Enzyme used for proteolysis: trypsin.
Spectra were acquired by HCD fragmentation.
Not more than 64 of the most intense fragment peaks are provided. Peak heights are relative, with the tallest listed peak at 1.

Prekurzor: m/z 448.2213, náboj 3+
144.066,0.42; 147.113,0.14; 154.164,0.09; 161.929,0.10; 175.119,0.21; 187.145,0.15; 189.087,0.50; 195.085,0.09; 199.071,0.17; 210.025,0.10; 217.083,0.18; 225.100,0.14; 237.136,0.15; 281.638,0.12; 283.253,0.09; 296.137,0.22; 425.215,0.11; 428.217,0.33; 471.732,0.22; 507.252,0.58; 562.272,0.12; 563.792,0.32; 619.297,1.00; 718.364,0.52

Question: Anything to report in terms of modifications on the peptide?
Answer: No modifications to list.

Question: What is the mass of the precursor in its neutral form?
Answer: The value is 1341.642 Da, the product of (m/z − 1.00728) and 3.

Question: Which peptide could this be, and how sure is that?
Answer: DTLASHVGHYSR, 99%

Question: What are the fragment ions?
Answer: 175.119 y1, 189.087 a2, 199.071 b2-H2O, 217.083 b2, 225.100 SH internal, 237.136 HV internal, 281.638 y4++, 296.137 ASH internal, 425.215 y3, 428.217 y7++, 471.732 y8++, 507.252 y9++, 562.272 y4, 563.792 y10++, 619.297 y5, 718.364 y6

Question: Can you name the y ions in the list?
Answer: y1, y3, y4, y5, y6, y7, y8, y9 and y10.

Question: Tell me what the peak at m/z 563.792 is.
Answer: m/z 563.792 is y10++: the last 10 residues (LASHVGHYSR), charge 2+.

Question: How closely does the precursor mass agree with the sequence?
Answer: Theoretical m/z = 448.2215, thus error = -0.4 ppm.

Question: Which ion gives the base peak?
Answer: At m/z 619.297 the ion is y5, which denotes the last 5 residues (GHYSR), charge 1+.